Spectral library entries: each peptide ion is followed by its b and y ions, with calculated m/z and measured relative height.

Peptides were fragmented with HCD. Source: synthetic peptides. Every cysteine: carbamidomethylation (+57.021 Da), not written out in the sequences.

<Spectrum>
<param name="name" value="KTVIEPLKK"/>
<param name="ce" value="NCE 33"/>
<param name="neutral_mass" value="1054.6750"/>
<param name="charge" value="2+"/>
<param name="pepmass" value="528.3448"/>
<masses>927.587 909.577 826.540 781.482 727.471 614.387 571.345 485.345 464.297 455.292 442.302 413.773 388.292 364.239 329.218 286.176 275.208 230.150 147.113</masses>
<heights>100 20 63 18 42 19 19 83 5 2 5 2 3 2 5 2 25 11 39</heights>
<ann>"y(8)" "b(8)" "y(7)" "b(7)" "y(6)" "y(5)" "b(5)" "y(4)" "y(8)++" "b(8)++" "b(4)" "y(7)++" "y(3)" "y(6)++" "b(3)" "b(5)++" "y(2)" "b(2)" "y(1)"</ann>
</Spectrum>

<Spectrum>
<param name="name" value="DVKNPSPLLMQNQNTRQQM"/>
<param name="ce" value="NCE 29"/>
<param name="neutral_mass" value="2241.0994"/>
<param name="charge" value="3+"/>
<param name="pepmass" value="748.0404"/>
<masses>1147.527 1019.469 983.002 964.546 918.973 905.426 851.462 801.398 777.367 738.378 733.377 663.324 641.325 562.277 482.777 457.241 453.217 426.235 369.693 343.198 278.117 215.103 150.058</masses>
<heights>41 100 32 79 30 58 92 25 46 75 28 53 70 54 56 64 15 64 19 27 29 52 85</heights>
<ann>"y(9)" "y(8)" "b(17)++" "b(9)" "b(16)++" "y(7)" "b(8)" "y(13)++" "y(6)" "b(7)" "b(13)++" "y(5)" "b(6)" "y(4)" "b(9)++" "b(4)" "y(7)++" "b(8)++" "b(7)++" "b(3)" "y(2)" "b(2)" "y(1)"</ann>
</Spectrum>

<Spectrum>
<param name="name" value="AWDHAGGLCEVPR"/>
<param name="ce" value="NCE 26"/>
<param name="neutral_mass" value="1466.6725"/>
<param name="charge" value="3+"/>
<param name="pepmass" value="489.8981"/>
<masses>958.477 887.440 808.374 698.825 695.290 660.313 605.785 549.227 548.272 500.283 371.240 330.660 272.172 258.124 175.119 136.589</masses>
<heights>14 10 67 11 40 79 49 9 9 100 56 54 64 10 12 9</heights>
<ann>"y(9)" "y(8)" "b(8)" "y(12)++" "b(7)" "y(5)" "y(11)++" "b(10)++" "y(10)++" "y(4)" "y(3)" "y(5)++" "y(2)" "b(2)" "y(1)" "y(2)++"</ann>
</Spectrum>

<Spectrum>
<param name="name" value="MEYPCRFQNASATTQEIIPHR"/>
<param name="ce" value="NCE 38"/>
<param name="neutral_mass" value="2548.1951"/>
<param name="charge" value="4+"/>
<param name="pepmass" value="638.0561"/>
<masses>1094.595 1014.451 993.548 892.500 764.441 649.276 635.399 522.315 424.154 409.231 312.178 261.090 205.119 175.119</masses>
<heights>3 4 9 11 33 3 30 36 7 100 9 57 8 60</heights>
<ann>"y(9)" "b(17)++" "y(8)" "y(7)" "y(6)" "b(10)++" "y(5)" "y(4)" "b(3)" "y(3)" "y(2)" "b(2)" "y(3)++" "y(1)"</ann>
</Spectrum>

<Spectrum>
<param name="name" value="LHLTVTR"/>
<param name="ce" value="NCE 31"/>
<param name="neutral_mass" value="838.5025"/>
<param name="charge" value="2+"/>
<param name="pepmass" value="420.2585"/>
<masses>726.426 589.367 476.283 465.282 375.235 363.716 276.167 251.150 175.119</masses>
<heights>5 100 49 1 5 55 2 74 9</heights>
<ann>"y(6)" "y(5)" "y(4)" "b(4)" "y(3)" "y(6)++" "y(2)" "b(2)" "y(1)"</ann>
</Spectrum>

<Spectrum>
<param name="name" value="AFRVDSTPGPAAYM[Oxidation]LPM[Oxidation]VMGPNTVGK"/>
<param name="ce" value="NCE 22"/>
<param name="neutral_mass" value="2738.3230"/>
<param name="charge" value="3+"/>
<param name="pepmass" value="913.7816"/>
<masses>1593.773 1259.649 1170.590 1146.565 1099.553 1034.489 981.978 968.968 931.463 902.476 820.896 803.408 797.390 785.377 777.389 740.848 703.846 676.341 672.367 667.330 630.328 615.346 585.799 573.786 550.280 404.250 303.203 204.134 147.113</masses>
<heights>19 17 24 100 9 11 19 12 8 19 5 21 48 9 51 59 11 6 47 29 24 12 24 86 17 5 18 42 8</heights>
<ann>"b(15)" "y(12)" "b(12)" "y(11)" "b(11)" "b(19)++" "y(19)++" "b(18)++" "b(9)" "y(9)" "y(15)++" "y(8)" "b(15)++" "y(14)++" "b(7)" "b(14)++" "y(13)++" "b(6)" "y(7)" "b(13)++" "y(12)++" "y(6)" "b(12)++" "y(11)++" "b(11)++" "y(4)" "y(3)" "y(2)" "y(1)"</ann>
</Spectrum>